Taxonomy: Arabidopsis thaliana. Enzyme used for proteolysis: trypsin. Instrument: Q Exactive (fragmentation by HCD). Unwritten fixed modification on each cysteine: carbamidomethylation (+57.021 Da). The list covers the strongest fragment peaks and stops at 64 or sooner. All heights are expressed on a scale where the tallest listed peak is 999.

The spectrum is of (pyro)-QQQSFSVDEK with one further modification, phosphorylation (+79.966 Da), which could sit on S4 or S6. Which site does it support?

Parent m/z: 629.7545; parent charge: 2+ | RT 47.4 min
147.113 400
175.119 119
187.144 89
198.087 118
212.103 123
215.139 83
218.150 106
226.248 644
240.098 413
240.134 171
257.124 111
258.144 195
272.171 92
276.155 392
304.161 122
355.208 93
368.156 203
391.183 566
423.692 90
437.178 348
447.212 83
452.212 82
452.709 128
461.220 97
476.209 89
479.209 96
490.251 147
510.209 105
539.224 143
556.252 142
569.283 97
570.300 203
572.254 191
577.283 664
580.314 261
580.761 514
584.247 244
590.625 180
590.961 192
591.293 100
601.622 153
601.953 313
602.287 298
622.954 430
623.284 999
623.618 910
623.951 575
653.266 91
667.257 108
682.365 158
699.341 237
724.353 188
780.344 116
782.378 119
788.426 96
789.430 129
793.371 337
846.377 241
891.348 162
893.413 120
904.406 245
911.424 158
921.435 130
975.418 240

Answer: S4 ((pyro)-QQQS(ph)FSVDEK). There is a fit between y5 at 577.283 and y6 at 724.353 and S4, and none between y5 at 577.283 and y6 at 724.353 and S6.

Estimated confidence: very high
Peak assignments: y1 147.11; y2 276.16; y3 391.18; y4 490.25; y5 577.28; y6 724.35; y7 891.35; y8^2 510.21; b2 240.10; b3 368.16; y2-H2O 258.14; y7-H3PO4 793.37; y8-H3PO4 921.44; y8-H3PO4^2 461.22; b4-H3PO4 437.18; b5-H3PO4 584.25; a2 212.10; precursor-H3PO4^2 580.76